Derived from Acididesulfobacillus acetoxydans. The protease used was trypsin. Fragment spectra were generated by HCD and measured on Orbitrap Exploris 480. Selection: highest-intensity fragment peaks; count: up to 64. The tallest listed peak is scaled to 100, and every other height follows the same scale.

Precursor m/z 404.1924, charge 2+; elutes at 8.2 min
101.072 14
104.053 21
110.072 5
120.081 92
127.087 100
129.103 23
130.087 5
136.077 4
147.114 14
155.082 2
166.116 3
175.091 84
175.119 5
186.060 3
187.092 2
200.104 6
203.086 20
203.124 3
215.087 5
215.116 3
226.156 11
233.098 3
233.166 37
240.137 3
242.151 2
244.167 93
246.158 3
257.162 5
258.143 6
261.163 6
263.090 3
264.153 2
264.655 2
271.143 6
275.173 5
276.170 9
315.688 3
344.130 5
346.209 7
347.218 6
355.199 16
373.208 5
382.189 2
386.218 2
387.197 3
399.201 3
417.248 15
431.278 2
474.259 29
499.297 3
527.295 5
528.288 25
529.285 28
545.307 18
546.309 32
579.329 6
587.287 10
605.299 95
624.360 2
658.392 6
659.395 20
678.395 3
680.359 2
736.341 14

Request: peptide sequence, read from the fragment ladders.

Precursor: m/z 404.1924; charge: 2+; neutral mass: 806.370 Da.

y series, C-terminal residue first, counted from water plus a proton (19.018):
y1 147.114: +128.096 = K
y2 244.167: +97.053 = P
y3 373.208: +129.041 = E
y4 474.259: +101.051 = T
y5 605.299: +131.040 = M
y6 736.341: +131.042 = M
Last y -> MH+ (whole peptide): 71.04 = A

For the matched peptide, AMMTEPK, the calculated mass is 806.367 Da.

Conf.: high, 99%
Fragment ions: {"104.053": "M immonium", "129.103": "y1-H2O+", "130.087": "y1-NH3+", "147.114": "y1+", "175.091": "a2+", "203.086": "b2+", "215.087": "internal MT-H2O", "226.156": "y2-H2O+", "233.098": "internal MT", "244.167": "y2+", "263.090": "internal MM", "355.199": "y3-H2O+", "373.208": "y3+", "474.259": "y4+", "587.287": "y5-H2O+", "605.299": "y5+", "736.341": "y6+"}